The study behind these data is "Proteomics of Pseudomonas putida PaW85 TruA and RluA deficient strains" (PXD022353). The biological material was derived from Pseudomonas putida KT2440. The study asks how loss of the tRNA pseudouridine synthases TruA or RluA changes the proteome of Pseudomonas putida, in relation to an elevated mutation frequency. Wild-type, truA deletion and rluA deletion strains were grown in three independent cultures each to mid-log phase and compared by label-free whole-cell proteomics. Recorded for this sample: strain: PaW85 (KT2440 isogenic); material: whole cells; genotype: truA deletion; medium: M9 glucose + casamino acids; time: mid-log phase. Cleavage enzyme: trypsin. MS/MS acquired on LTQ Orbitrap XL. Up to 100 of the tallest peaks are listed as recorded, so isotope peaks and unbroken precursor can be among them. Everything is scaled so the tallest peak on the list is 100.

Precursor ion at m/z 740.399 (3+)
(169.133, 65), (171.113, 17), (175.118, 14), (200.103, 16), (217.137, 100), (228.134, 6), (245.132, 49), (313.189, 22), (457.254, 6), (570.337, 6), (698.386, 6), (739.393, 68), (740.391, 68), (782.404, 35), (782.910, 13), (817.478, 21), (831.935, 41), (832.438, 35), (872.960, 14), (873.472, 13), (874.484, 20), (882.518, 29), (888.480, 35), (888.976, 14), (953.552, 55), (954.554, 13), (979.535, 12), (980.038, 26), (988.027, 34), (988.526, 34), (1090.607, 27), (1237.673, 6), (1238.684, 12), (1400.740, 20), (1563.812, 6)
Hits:
1. IMAQIVYYFHAALQLGGPAR (0.99)
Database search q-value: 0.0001
Source protein: Threonine synthase (thrC, Q88MU7)
Precursor neutral mass: 2218.175 Da
Annotation: 217.137 is a2, 740.391 is p 3+, 953.552 is y10, 245.132 is b2, 831.935 is y15 2+, 782.404 is y14 2+, 832.438 is y15 2+ isotope, 888.480 is y16 2+, 988.027 is y18 2+, 988.526 is y18 2+ isotope, 882.518 is y9, 1090.607 is y11, 1400.740 is y13, 171.113 is int(LG), 200.103 is int(AQ), 175.118 is y1, 888.976 is y16 2+ isotope, 872.960 is b15-H2O 2+, 782.910 is y14 2+ isotope, 954.554 is y10 isotope, 1237.673 is y12, 457.254 is y5, 228.134 is int(LGG), 570.337 is y6, 1563.812 is y14, 698.386 is y7